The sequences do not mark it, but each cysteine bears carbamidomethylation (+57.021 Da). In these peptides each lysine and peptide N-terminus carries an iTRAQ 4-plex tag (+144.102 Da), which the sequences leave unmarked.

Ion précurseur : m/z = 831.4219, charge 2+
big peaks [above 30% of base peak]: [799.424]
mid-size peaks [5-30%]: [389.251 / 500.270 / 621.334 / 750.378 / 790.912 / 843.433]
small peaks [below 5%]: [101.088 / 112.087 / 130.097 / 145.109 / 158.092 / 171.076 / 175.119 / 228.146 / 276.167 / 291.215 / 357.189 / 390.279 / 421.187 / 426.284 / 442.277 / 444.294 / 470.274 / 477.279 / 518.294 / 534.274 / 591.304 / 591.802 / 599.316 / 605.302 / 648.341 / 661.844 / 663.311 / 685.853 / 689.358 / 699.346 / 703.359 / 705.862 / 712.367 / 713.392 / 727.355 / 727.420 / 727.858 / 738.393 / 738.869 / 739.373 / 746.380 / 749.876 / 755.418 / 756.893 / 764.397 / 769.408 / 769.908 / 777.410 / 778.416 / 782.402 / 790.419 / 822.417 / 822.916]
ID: M(ox)ELERPGGNEITR
P(correct): 99%
Modified residues: oxidation on M1; Formula: C65[13C]3H116N21[15N]O24S; Error: -1.9 ppm; Explained intensity: 68%; Bonds covered: 11 of 12; Protein: Fibrinogen alpha chain (FGA, P02671); Location: 259-271; Species: Homo sapiens; Stretches of unproven order: G8-N9
Fragment matches: 112.087 -> imm(R-NH3), 145.109 -> whole tag, 158.092 -> y1-NH3, 175.119 -> y1, 276.167 -> y2, 357.189 -> b2-CH4SO, 389.251 -> y3, 421.187 -> b2, 470.274 -> b3-CH4SO, 500.270 -> y9++, 518.294 -> y4, 534.274 -> b3, 599.316 -> b4-CH4SO, 621.334 -> y11++, 663.311 -> b4, 685.853 -> y12++, 689.358 -> y6, 746.380 -> y7, 755.418 -> b5-CH4SO, 799.424 -> p-CH4SO++, 822.417 -> p-H2O++, 822.916 -> p-NH3++, 843.433 -> y8

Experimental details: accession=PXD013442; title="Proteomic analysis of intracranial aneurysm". Material from Homo sapiens was analysed. Experimental condition: material: brain vessel tissue; groups in itraq mix: control and three intracranial aneurysm subgroups (pooled). Digestion: trypsin. Instrument = LTQ Orbitrap; fragmentation = HCD.